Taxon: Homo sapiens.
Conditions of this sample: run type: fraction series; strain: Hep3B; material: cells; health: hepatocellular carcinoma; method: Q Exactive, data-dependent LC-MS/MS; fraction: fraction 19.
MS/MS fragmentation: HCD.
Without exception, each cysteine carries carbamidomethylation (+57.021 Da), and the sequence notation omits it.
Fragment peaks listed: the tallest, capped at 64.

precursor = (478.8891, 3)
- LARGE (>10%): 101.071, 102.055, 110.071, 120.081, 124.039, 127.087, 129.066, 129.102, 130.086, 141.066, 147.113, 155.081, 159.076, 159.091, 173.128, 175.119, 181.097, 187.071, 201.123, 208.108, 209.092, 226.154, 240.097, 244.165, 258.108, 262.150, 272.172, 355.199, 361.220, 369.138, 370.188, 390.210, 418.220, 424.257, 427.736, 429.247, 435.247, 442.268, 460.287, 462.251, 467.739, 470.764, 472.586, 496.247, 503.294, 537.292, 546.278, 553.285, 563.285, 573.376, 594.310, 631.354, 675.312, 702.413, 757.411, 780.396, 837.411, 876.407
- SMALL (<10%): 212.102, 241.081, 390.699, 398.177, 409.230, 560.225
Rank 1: GEAGEGPGWGGAHPR, 99%
Modifications: none; Molecular formula: C61H87N21O20; Monoisotopic mass: 1433.6436 Da; Precursor error: +1.3 ppm; Intensity explained: 41%; Protein: Valine--tRNA ligase (VARS1, P26640); Location: 25-39; Taxon: Homo sapiens; Precursor neutral mass: 1433.645 Da; Order taken from the database: G1-E2, G4-E5, G11-A12
Interpreted peaks:
175.119	y1
272.172	y2
409.230	y3
537.292	y5
594.310	y6
780.396	y7
390.699	y7(2+)
837.411	y8
467.739	y9(2+)
496.247	y10(2+)
187.071	b2
258.108	b3
240.097	b3-H2O
159.076	a2
212.102	int GPG
102.055	immonium E
110.071	immonium H
159.091	immonium W